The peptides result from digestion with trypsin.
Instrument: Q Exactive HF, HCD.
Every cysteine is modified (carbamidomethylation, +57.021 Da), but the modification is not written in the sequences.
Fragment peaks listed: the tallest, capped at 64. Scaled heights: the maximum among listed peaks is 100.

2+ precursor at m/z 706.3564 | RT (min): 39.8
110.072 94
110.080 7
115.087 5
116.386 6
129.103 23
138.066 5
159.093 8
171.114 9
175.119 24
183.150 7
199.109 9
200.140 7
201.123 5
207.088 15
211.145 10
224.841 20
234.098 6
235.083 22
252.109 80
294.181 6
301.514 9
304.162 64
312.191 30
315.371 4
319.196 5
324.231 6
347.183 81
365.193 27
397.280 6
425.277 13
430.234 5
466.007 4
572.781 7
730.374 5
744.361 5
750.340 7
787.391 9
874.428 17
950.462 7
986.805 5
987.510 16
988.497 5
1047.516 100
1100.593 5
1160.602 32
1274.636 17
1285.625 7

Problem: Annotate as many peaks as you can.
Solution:
- y_1, 175.119
- y_2, 304.162
- y_6, 750.340
- y_8, 950.462
- y_9, 1047.516
- y_10, 1160.602
- y_11, 1274.636
- b_2, 252.109
- b_3, 365.193
- b_2-18, 234.098
- b_2-17, 235.083
- b_3-18, 347.183
- internal LP-28, 183.150
- internal SL, 201.123
- internal LP, 211.145
- imm(H), 110.072

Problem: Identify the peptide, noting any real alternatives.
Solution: HNLPSLTVMDER
Confidence: very high, 99%
Further peaks fit a co-eluting peptide: TPLIISGPADQATK, charge 2, m/z 706.40; its peaks: b_2 199.109, b_3 312.191, y_3 319.196, b_4 425.277, y_7 730.374, y_8 787.391, y_9 874.428, y_10 987.510, y_11 1100.593